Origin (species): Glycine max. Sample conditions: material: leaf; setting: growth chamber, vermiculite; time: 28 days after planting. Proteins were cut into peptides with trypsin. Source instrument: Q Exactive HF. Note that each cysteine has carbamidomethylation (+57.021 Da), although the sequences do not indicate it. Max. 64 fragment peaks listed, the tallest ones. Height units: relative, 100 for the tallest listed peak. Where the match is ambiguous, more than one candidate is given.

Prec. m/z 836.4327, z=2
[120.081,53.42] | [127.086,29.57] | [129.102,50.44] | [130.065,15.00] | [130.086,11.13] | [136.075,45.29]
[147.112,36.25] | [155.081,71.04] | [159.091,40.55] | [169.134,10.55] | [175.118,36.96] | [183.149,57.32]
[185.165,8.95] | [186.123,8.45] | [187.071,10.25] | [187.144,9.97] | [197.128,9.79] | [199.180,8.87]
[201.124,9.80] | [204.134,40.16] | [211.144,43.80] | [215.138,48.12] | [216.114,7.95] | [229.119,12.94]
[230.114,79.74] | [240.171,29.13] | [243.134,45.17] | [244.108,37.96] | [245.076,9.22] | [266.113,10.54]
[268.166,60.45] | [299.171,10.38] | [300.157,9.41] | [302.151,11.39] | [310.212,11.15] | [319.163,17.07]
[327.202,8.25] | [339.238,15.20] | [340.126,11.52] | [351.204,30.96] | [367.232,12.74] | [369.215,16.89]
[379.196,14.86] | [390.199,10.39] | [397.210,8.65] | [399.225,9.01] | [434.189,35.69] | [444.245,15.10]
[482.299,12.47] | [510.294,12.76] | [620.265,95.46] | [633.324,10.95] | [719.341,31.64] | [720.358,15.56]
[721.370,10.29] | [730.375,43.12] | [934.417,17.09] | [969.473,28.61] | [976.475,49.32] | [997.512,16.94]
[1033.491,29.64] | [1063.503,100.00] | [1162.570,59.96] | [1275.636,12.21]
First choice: LEGPIVSGSLVWDDGK, almost certain, 99%
Calculated mass: 1670.8516 Da | Share of listed intensity explained: 48% | Cleavages seen: 12 of 15 | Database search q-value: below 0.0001 | Measured neutral mass: 1670.851 Da | Residues the ladder does not order: L1-E2, G8-L10
Identified fragments:
mz,ion
147.112,y1
204.134,y2
319.163,y3
434.189,y4
620.265,y5
719.341,y6
976.475,y9
1063.503,y10
1162.570,y11
1275.636,y12
243.134,b2
300.157,b3
397.210,b4
510.294,b5
129.102,y1-H2O
130.086,y1-NH3
186.123,y2-H2O
379.196,b4-H2O
215.138,a2
369.215,a4
482.299,a5
268.166,int(GPI)
310.212,int(PIV)
367.232,int(GPIV)
159.091,immonium W